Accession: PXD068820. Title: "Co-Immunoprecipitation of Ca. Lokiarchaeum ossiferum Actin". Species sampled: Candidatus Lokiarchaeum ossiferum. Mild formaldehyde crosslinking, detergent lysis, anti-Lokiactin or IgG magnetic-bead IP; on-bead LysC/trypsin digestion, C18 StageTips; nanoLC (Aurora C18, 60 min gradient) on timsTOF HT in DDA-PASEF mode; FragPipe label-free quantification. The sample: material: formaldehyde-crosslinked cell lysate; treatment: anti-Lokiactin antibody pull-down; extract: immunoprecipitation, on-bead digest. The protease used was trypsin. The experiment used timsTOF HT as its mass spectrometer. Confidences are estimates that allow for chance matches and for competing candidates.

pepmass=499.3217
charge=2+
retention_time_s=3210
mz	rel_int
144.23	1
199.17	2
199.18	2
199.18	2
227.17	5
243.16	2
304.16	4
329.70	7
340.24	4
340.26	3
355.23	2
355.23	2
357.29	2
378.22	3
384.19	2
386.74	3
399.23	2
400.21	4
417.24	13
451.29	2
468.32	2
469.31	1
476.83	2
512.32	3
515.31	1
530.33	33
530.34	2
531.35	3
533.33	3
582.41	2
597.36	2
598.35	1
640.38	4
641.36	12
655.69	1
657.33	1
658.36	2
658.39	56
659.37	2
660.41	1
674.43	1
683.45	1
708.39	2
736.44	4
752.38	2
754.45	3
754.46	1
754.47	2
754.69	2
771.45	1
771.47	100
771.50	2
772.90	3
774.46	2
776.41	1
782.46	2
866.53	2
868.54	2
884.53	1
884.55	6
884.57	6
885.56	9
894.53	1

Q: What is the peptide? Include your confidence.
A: LLLQILER (confidence 0.99)

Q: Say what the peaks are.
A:
mz,ion
771.47,y6
658.39,y5
530.33,y4
417.24,y3
641.36,y5-NH3
329.70,y5++
884.55,y7
227.17,b2
640.38,y5-H2O
304.16,y2
400.21,y3-NH3
512.32,y4-H2O
340.26,b3
754.45,y6-NH3
199.18,a2
399.23,y3-H2O
866.53,y7-H2O
451.29,b4-NH3
355.23,LLQ internal
468.32,b4

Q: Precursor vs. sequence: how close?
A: The calculated m/z comes out at 499.3239, for an error of -4.3 ppm.

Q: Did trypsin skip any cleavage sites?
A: None were missed.

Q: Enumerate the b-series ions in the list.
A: b2, b3 and b4.